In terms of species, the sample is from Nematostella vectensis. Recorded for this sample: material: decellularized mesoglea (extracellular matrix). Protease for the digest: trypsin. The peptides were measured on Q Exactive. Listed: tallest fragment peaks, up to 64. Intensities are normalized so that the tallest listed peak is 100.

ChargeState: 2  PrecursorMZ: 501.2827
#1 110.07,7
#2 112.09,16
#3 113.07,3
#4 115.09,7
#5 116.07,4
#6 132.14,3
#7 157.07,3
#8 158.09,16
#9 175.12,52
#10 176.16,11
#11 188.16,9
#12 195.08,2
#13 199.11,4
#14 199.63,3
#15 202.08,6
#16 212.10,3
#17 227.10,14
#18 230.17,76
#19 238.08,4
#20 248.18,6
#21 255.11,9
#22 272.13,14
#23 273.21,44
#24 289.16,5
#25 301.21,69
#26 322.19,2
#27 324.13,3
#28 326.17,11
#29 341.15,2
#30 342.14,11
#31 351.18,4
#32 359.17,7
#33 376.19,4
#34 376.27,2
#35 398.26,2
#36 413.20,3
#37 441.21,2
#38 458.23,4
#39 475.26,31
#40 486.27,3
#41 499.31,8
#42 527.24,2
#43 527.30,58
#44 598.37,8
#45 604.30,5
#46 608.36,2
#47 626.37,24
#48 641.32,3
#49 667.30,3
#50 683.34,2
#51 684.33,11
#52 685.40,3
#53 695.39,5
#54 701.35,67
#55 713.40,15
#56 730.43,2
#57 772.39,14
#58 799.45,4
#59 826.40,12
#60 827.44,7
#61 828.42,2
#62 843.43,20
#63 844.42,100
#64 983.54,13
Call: (tmt)-APEVSNR
Confidence: confident
PTMs: a TMT 6/10/11-plex tag on the N-terminus; Calculated monoisotopic mass: 1000.5504 Da; Mass error: +0.4 ppm; Explained intensity: 69%; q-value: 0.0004; Protein match: Coatomer subunit epsilon (NEMVEDRAFT_v1g227384, A7SPR7); Organism: Nematostella vectensis
Peak assignments:
#1 110.07,7 (?)
#2 112.09,16 (immonium R-NH3)
#3 113.07,3 (?)
#4 115.09,7 (?)
#5 116.07,4 (?)
#6 132.14,3 (?)
#7 157.07,3 (?)
#8 158.09,16 (y1-NH3)
#9 175.12,52 (y1)
#10 176.16,11 (?)
#11 188.16,9 (?)
#12 195.08,2 (?)
#13 199.11,4 (PE-CO internal)
#14 199.63,3 (?)
#15 202.08,6 (SN internal)
#16 212.10,3 (?)
#17 227.10,14 (PE internal)
#18 230.17,76 (intact tag)
#19 238.08,4 (?)
#20 248.18,6 (?)
#21 255.11,9 (?)
#22 272.13,14 (y2-NH3)
#23 273.21,44 (a1)
#24 289.16,5 (y2)
#25 301.21,69 (b1)
#26 322.19,2 (?)
#27 324.13,3 (?)
#28 326.17,11 (PEV internal)
#29 341.15,2 (?)
#30 342.14,11 (?)
#31 351.18,4 (y6^2+)
#32 359.17,7 (y3-NH3)
#33 376.19,4 (y3)
#34 376.27,2 (?)
#35 398.26,2 (b2)
#36 413.20,3 (PEVS internal)
#37 441.21,2 (?)
#38 458.23,4 (y4-NH3)
#39 475.26,31 (y4)
#40 486.27,3 (?)
#41 499.31,8 (a3)
#42 527.24,2 (PEVSN internal)
#43 527.30,58 (b3)
#44 598.37,8 (a4)
#45 604.30,5 (y5)
#46 608.36,2 (b4-H2O)
#47 626.37,24 (b4)
#48 641.32,3 (?)
#49 667.30,3 (?)
#50 683.34,2 (y6-H2O)
#51 684.33,11 (y6-NH3)
#52 685.40,3 (a5)
#53 695.39,5 (b5-H2O)
#54 701.35,67 (y6)
#55 713.40,15 (b5)
#56 730.43,2 (?)
#57 772.39,14 (?)
#58 799.45,4 (a6)
#59 826.40,12 (?)
#60 827.44,7 (b6)
#61 828.42,2 (?)
#62 843.43,20 (?)
#63 844.42,100 (?)
#64 983.54,13 (?)